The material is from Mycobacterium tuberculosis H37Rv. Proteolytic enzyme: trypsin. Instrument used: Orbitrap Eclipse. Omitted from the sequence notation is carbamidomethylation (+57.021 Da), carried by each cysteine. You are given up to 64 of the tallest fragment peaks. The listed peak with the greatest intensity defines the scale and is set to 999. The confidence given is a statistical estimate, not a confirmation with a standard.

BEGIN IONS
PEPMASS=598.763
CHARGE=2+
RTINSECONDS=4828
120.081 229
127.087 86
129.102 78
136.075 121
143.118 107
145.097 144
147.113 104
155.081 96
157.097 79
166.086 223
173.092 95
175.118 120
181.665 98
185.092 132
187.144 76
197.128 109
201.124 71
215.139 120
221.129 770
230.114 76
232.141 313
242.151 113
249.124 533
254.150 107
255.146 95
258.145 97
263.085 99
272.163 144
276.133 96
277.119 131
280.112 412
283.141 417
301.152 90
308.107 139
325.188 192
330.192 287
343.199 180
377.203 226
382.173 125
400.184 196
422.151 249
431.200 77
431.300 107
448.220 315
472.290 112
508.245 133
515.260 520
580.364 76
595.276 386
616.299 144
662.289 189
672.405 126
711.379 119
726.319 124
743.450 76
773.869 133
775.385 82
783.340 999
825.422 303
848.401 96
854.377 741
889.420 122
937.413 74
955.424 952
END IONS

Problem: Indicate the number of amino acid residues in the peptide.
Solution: Number of residues: 10.

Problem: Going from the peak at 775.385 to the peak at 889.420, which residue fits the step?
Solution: The gap is 114.035, which matches asparagine (N), residue mass 114.043.

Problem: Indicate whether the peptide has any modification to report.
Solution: Yes, this peptide has oxidation on M5.

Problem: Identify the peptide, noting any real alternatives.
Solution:
1. CFNIM(ox)PADGR [firm, 99%]

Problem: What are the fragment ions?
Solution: y5-18^2 at 249.124, y5 at 515.260, a2 at 280.112, y2 at 232.141, y8-64 at 825.422, b3 at 422.151, F immonium at 120.081, y6 at 662.289, b2 at 308.107, y8 at 889.420, y1 at 175.118, y7-64 at 711.379, y7 at 775.385
Likely interfering peptide: AGITAGMSMTEK, 2+, precursor 598.79. Ions: y1 at 147.113, b3 at 242.151, b4 at 343.199, y3 at 377.203, y4 at 508.245, y5 at 595.276, y6 at 726.319, y7 at 783.340, y8 at 854.377, y9 at 955.424